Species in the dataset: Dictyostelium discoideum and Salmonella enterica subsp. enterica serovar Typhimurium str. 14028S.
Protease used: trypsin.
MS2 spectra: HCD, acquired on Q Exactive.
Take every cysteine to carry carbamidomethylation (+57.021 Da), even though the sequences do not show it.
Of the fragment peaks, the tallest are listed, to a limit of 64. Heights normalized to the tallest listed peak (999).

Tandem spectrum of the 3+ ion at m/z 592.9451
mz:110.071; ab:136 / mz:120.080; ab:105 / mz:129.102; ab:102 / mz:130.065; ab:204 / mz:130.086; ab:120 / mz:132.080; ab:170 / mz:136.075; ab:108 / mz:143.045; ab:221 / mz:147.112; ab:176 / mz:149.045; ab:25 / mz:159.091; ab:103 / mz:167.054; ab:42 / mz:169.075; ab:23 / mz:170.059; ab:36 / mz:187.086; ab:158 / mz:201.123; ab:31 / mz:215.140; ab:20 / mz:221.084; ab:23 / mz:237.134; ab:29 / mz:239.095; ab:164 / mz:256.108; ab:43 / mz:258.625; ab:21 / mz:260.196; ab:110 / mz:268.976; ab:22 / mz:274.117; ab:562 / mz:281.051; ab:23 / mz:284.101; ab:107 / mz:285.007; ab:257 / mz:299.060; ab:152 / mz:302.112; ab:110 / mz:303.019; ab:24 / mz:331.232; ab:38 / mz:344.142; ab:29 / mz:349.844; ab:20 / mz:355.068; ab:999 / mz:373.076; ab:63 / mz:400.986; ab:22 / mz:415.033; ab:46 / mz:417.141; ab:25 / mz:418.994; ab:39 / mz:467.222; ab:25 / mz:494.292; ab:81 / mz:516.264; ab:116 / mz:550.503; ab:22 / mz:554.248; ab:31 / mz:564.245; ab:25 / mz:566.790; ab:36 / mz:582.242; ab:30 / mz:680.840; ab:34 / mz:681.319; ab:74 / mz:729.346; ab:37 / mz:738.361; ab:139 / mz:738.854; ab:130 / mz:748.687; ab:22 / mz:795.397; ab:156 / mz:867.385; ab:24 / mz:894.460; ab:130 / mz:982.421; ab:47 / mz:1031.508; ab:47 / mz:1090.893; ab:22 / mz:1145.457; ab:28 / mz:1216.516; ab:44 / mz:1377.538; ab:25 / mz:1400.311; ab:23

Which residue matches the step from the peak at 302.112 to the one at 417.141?
The interval measures 115.029 and matches aspartate (D), residue mass 115.027.

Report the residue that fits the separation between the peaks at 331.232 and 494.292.
The interval measures 163.060 and matches tyrosine (Y), residue mass 163.063.

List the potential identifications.
1. N[Deamidated]WDDITHVWDYALK (confidence 0.98)

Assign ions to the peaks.
274.117 -> a(2); 147.112 -> y(1); 795.397 -> y(6); 738.361 -> y(12)^2; 110.071 -> immonium H; 894.460 -> y(7); 130.086 -> y(1)-NH3; 516.264 -> y(8)^2; 302.112 -> b(2); 260.196 -> y(2); 136.075 -> immonium Y; 284.101 -> b(2)-H2O; 159.091 -> immonium W; 129.102 -> y(1)-H2O; 494.292 -> y(4); 982.421 -> b(8); 331.232 -> y(3); 729.346 -> y(12)-H2O^2; 566.790 -> y(9)^2; 680.840 -> y(11)^2; 344.142 -> internal DDI; 417.141 -> b(3); 467.222 -> internal DITH; 564.245 -> internal VWDY

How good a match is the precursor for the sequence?
The calculated m/z is 592.9458, so the error is -1.1 ppm.

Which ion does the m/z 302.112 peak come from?
Assignment for m/z 302.112: b(2), i.e. the first 2 residues (NW), charge 1+.

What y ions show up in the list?
y1, y2, y3, y4, y6, y7, y8, y9, y11 and y12.